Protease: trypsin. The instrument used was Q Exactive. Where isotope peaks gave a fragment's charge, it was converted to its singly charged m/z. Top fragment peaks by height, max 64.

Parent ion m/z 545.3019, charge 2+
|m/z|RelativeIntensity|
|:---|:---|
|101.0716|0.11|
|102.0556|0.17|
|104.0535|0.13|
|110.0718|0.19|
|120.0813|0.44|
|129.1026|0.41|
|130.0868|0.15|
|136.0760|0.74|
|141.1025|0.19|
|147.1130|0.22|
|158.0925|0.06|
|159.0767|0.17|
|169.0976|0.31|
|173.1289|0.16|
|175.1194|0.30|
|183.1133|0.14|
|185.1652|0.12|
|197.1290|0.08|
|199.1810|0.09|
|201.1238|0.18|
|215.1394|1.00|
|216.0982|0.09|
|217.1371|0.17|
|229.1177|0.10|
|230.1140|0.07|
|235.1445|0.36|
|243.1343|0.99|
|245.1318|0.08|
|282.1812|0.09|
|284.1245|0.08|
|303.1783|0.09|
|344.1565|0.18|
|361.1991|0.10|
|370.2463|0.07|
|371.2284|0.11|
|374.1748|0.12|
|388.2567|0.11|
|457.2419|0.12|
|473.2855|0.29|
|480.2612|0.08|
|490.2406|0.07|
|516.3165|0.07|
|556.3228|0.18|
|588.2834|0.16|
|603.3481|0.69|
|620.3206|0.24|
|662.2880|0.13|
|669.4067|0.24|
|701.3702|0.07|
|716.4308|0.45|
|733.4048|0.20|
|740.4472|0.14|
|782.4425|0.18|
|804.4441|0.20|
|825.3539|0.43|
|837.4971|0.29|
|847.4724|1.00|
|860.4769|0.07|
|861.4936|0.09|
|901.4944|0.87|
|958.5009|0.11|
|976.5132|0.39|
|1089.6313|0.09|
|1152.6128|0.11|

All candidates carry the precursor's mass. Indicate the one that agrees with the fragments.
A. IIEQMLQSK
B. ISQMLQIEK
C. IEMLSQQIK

The answer is IEMLSQQIK, option C.

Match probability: 0.99
Annotation:
- 147.1130: y1+
- 388.2567: y3+
- 516.3165: y4+
- 603.3481: y5+
- 716.4308: y6+
- 847.4724: y7+
- 976.5132: y8+
- 243.1343: b2+
- 374.1748: b3+
- 129.1026: y1-H2O+
- 130.0868: y1-NH3+
- 370.2463: y3-H2O+
- 371.2284: y3-NH3+
- 958.5009: y8-H2O+
- 215.1394: a2+
- 344.1565: internal-SQQ
- 457.2419: internal-LSQQ
- 101.0716: imm(Q)
- 102.0556: imm(E)
- 104.0535: imm(M)